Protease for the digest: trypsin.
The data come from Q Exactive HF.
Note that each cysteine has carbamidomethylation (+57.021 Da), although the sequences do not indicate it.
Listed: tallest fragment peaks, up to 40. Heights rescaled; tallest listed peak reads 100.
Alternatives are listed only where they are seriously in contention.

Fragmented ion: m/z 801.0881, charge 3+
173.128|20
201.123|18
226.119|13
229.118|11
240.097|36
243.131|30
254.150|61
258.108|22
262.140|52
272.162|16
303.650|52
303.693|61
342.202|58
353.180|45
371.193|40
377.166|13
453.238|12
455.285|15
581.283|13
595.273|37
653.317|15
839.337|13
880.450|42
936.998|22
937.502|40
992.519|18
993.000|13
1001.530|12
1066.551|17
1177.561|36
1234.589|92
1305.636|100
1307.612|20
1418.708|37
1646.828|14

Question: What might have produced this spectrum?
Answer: ASIEQLLDLIAGPLKEDAFDDK
Match probability: 0.99
Competing matches: none

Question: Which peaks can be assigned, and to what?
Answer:
- 173.128: internal SI-CO
- 201.123: internal SI
- 226.119: internal AGP
- 229.118: internal LD
- 240.097: internal EQ-H2O
- 243.131: internal IE
- 254.150: b3-H2O
- 258.108: internal EQ
- 262.140: y2
- 272.162: b3
- 342.202: internal LLD
- 353.180: internal IEQ-H2O
- 371.193: internal IEQ
- 377.166: y3
- 455.285: internal LLDL
- 595.273: y5
- 653.317: y12^2
- 839.337: y7
- 880.450: y16^2
- 936.998: y17^2
- 937.502: y17^2 iso1
- 992.519: y18-NH3^2
- 1177.561: y10
- 1234.589: y11
- 1305.636: y12
- 1418.708: y13
- 1646.828: y15

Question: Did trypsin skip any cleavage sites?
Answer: The number of missed sites is 1: after K15.

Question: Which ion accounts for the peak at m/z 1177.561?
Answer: m/z 1177.561 corresponds to y10, i.e. the last 10 residues (PLKEDAFDDK), charge 1+.

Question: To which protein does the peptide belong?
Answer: NADH oxidase/alkyl hydroperoxidase reductase (nox1, O66266), residues 185 to 206; number of other genes with the same peptide: 1.